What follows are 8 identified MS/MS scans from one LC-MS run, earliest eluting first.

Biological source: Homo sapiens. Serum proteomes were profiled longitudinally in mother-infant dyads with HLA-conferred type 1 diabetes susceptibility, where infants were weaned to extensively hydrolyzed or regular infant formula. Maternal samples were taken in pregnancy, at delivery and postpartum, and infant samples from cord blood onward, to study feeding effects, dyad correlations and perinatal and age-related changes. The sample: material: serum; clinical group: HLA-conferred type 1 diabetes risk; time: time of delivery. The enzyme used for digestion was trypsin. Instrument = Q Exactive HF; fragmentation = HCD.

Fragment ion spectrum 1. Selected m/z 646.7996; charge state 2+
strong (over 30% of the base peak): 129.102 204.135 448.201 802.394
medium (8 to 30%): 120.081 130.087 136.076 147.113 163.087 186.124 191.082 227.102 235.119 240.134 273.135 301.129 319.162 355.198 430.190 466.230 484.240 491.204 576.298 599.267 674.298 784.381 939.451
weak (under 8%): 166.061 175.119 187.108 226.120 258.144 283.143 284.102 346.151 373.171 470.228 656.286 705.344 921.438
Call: [Carbamyl]-FYHPEKEDGK 0.90
Peak labels:
* 120.081 = F immonium
* 129.102 = y1-H2O
* 130.087 = y1-NH3
* 136.076 = Y immonium
* 147.113 = y1
* 163.087 = a1
* 186.124 = y2-H2O
* 187.108 = y2-NH3
* 191.082 = b1
* 204.135 = y2
* 227.102 = int PE
* 235.119 = int HP
* 240.134 = int EK-H2O
* 258.144 = int EK
* 273.135 = int YH-CO
* 301.129 = int YH
* 319.162 = y3
* 355.198 = int PEK
* 373.171 = int KED
* 430.190 = y4-H2O
* 448.201 = y4
* 470.228 = y8^2+
* 484.240 = int PEKE
* 491.204 = b3
* 576.298 = y5
* 599.267 = int PEKED
* 656.286 = int PEKEDG
* 705.344 = y6
* 784.381 = y7-H2O
* 802.394 = y7
* 921.438 = y8-H2O
* 939.451 = y8

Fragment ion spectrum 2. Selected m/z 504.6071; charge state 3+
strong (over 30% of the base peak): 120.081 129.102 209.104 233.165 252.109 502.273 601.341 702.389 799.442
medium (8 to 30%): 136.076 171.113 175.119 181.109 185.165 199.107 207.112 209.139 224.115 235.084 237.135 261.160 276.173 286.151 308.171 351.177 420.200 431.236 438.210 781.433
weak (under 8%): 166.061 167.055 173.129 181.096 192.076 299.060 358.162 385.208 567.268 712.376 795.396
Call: [Carbamyl]-AHVSFKPTVAQQR 0.90
Peak labels:
* 120.081 = F immonium
* 171.113 = int VA
* 175.119 = y1
* 181.096 = int PT-H2O
* 199.107 = int PT
* 209.139 = int HV-CO
* 224.115 = a2
* 237.135 = int HV
* 252.109 = b2
* 276.173 = int FK
* 286.151 = y2-NH3
* 351.177 = b3
* 420.200 = b4-H2O
* 431.236 = y3
* 438.210 = b4
* 502.273 = y4
* 567.268 = b5-H2O
* 601.341 = y5
* 702.389 = y6
* 781.433 = y7-H2O
* 799.442 = y7

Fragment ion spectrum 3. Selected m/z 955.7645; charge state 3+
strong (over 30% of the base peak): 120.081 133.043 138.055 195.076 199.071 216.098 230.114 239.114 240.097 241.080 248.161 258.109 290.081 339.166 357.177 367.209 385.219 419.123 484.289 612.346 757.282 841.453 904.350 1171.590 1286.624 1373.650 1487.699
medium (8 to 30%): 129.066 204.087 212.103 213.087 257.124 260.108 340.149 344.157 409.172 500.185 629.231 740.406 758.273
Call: QEVC[Carbamidomethyl]EEFSQQLNSN[Deamidated]GC[Carbamidomethyl]ITQQVHTK 0.98
Peak labels:
* 120.081 = F immonium
* 133.043 = C(cam) immonium
* 216.098 = int SQ
* 230.114 = a2
* 239.114 = int HT
* 240.097 = b2-H2O
* 241.080 = b2-NH3
* 248.161 = y2
* 257.124 = int QQ
* 258.109 = b2
* 260.108 = int VC[Carbamidomethyl]
* 290.081 = int C[Carbamidomethyl]E
* 339.166 = b3-H2O
* 340.149 = b3-NH3
* 344.157 = int SQQ
* 357.177 = b3
* 367.209 = y3-H2O
* 385.219 = y3
* 419.123 = int C[Carbamidomethyl]EE
* 484.289 = y4
* 500.185 = b4-NH3
* 612.346 = y5
* 629.231 = b5-NH3
* 740.406 = y6
* 757.282 = b6-H2O
* 758.273 = b6-NH3
* 841.453 = y7
* 904.350 = b7-H2O
* 1171.590 = y10
* 1286.624 = y11
* 1373.650 = y12
* 1487.699 = y13

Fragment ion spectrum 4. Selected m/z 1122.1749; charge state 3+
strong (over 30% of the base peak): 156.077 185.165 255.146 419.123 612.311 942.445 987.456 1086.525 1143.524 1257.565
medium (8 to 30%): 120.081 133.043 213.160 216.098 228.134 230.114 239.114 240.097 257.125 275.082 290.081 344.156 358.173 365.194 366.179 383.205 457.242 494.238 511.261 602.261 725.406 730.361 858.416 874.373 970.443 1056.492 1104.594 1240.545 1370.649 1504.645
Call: VLNC[Carbamidomethyl]DKQEVC[Carbamidomethyl]EEFSQQLNSNGC[Carbamidomethyl]ITQQVH 0.99
Peak labels:
* 120.081 = F immonium
* 133.043 = C(cam) immonium
* 156.077 = y1
* 185.165 = a2
* 213.160 = b2
* 216.098 = int SQ
* 228.134 = int LN
* 230.114 = int TQ
* 255.146 = y2
* 257.125 = int QQ
* 275.082 = int NC[Carbamidomethyl]
* 290.081 = int C[Carbamidomethyl]E
* 344.156 = int SQQ
* 358.173 = int TQQ
* 365.194 = y3-H2O
* 366.179 = y3-NH3
* 383.205 = y3
* 419.123 = int C[Carbamidomethyl]EE
* 457.242 = int SQQL
* 494.238 = b8^2+
* 511.261 = y4
* 602.261 = b5
* 612.311 = y5
* 730.361 = b6
* 858.416 = b7
* 942.445 = y8
* 987.456 = b8
* 1056.492 = y9
* 1086.525 = b9
* 1143.524 = y10
* 1240.545 = b21^2+
* 1257.565 = y11
* 1370.649 = y12
* 1504.645 = b12

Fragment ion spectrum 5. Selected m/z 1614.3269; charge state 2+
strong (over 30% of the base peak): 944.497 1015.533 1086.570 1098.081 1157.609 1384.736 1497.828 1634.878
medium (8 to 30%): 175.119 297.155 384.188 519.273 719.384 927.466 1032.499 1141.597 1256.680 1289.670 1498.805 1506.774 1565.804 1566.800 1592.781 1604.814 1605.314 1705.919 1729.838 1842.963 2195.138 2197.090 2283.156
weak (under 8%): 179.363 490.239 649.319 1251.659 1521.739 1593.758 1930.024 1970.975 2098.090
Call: VDLSFSPAQSPPASHAHLQVAAAPQSLC[Carbamidomethyl]ALR via the M+1 peak 0.99
Peak labels:
* 175.119 = y1
* 297.155 = int PAQ
* 384.188 = int SPAQ
* 490.239 = int PPASH
* 519.273 = y4
* 649.319 = b6
* 719.384 = y6
* 927.466 = b9-H2O
* 944.497 = y8
* 1015.533 = y9
* 1032.499 = b10
* 1086.570 = y10
* 1098.081 = y21^2+
* 1141.597 = y22^2+
* 1157.609 = y11
* 1256.680 = y12
* 1289.670 = y25^2+
* 1384.736 = y13
* 1497.828 = y14
* 1506.774 = y29^2+
* 1521.739 = b15
* 1592.781 = b16
* 1604.814 = prec-H2O^2+
* 1605.314 = prec-NH3^2+
* 1634.878 = y15
* 1705.919 = y16
* 1729.838 = b17
* 1842.963 = y17
* 1930.024 = y18
* 1970.975 = b19
* 2098.090 = y20
* 2195.138 = y21
* 2283.156 = b23

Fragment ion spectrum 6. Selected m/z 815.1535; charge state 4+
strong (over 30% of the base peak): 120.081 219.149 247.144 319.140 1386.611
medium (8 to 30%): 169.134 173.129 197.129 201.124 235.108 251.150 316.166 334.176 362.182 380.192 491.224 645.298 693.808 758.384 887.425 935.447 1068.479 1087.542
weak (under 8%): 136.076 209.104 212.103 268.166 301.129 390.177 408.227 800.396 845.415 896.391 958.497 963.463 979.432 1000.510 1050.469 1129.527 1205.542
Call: VFSLSGSYIHLEPVAGTLPC[Carbamidomethyl]GHTETITAHY 0.90
Peak labels:
* 120.081 = F immonium
* 136.076 = Y immonium
* 169.134 = int PV-CO
* 173.129 = int SL-CO
* 197.129 = int PV
* 201.124 = int SL
* 209.104 = int AH
* 219.149 = a2
* 235.108 = int FS
* 247.144 = b2
* 251.150 = int IH
* 268.166 = int PVA
* 301.129 = y2-H2O
* 316.166 = b3-H2O
* 319.140 = y2
* 334.176 = b3
* 362.182 = int HLE-H2O
* 380.192 = int HLE
* 390.177 = y3
* 491.224 = y4
* 693.808 = y12^2+
* 935.447 = y8
* 1129.527 = y10
* 1386.611 = y12

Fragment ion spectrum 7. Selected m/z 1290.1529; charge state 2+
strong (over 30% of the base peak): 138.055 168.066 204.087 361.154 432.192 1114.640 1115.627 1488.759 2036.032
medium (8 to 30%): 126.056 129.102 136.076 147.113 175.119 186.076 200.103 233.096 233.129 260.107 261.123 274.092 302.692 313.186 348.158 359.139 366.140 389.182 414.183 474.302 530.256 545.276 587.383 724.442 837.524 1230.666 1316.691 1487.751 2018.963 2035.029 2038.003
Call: TMQALPYSTVGNSN[Deamidated]NYLHLSVLR 0.95
Peak labels:
* 136.076 = Y immonium
* 175.119 = y1
* 233.096 = b2
* 313.186 = int QAL
* 348.158 = int PYS
* 361.154 = b3
* 414.183 = b4-H2O
* 432.192 = b4
* 474.302 = y4
* 545.276 = b5
* 587.383 = y5
* 724.442 = y6
* 837.524 = y7
* 1114.640 = y9
* 1316.691 = y11
* 1487.751 = y13
* 1488.759 = y13 13C
* 2035.029 = y18

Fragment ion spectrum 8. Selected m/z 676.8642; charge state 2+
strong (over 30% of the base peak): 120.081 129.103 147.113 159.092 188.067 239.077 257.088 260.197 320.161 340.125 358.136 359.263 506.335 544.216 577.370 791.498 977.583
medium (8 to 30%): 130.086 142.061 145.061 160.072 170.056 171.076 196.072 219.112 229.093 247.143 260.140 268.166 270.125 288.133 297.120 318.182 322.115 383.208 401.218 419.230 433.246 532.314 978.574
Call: [Carbamyl]-GSSTWLTAFVLK 0.90
Peak labels:
* 120.081 = F immonium
* 129.103 = y1-H2O
* 130.086 = y1-NH3
* 147.113 = y1
* 159.092 = W immonium
* 160.072 = a2
* 170.056 = b2-H2O
* 188.067 = b2
* 219.112 = int AF
* 247.143 = int FV
* 257.088 = b3-H2O
* 260.140 = int TW-CO
* 260.197 = y2
* 270.125 = int TW-H2O
* 288.133 = int TW
* 318.182 = int AFV
* 320.161 = int TAF
* 358.136 = b4-H2O
* 359.263 = y3
* 383.208 = int TWL-H2O
* 401.218 = int TWL
* 419.230 = int TAFV
* 433.246 = int LTAF
* 506.335 = y4
* 544.216 = b5-H2O
* 577.370 = y5
* 791.498 = y7
* 977.583 = y8